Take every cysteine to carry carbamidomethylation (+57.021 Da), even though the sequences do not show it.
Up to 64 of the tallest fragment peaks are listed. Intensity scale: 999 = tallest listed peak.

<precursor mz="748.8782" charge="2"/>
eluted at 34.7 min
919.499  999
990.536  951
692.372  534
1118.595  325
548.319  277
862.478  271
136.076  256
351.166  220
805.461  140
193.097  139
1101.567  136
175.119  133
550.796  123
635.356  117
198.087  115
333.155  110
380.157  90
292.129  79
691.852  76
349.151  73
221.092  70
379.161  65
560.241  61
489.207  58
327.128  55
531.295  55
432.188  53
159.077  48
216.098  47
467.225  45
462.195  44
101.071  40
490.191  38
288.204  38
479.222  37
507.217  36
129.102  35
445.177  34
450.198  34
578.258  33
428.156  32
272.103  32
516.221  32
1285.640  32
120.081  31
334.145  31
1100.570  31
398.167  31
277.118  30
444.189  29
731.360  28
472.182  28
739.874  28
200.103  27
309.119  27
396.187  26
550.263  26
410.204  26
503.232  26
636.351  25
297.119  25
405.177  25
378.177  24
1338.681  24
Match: GTGYQAGGLGSPYLR
ID confidence: 99%
Calculated monoisotopic mass: 1495.7419 Da
Mass error: -0.1 ppm
Measured neutral mass: 1495.742 Da
Explained peaks:
y1	175.119
y2	288.204
y4	548.319
y5	635.356
y6	692.372
y7	805.461
y8	862.478
y9	919.499
y10	990.536
y11	1118.595
y13	1338.681
b2	159.077
b3	216.098
b4	379.161
b5	507.217
b6	578.258
y4-NH3	531.295
y11-NH3	1101.567
y11-H2O 2+	550.796
b3-H2O	198.087
b5-H2O	489.207
b5-NH3	490.191
a4	351.166
a5	479.222
a6	550.263
prec-H2O 2+	739.874
internal GY-CO	193.097
internal QA	200.103
internal GY	221.092
internal YQ	292.129
internal GYQ	349.151
internal GSPY	405.177
internal TGYQ	450.198
Q immonium	101.071
Y immonium	136.076

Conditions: Note that fragmentation was by HCD. Source: synthetic peptides.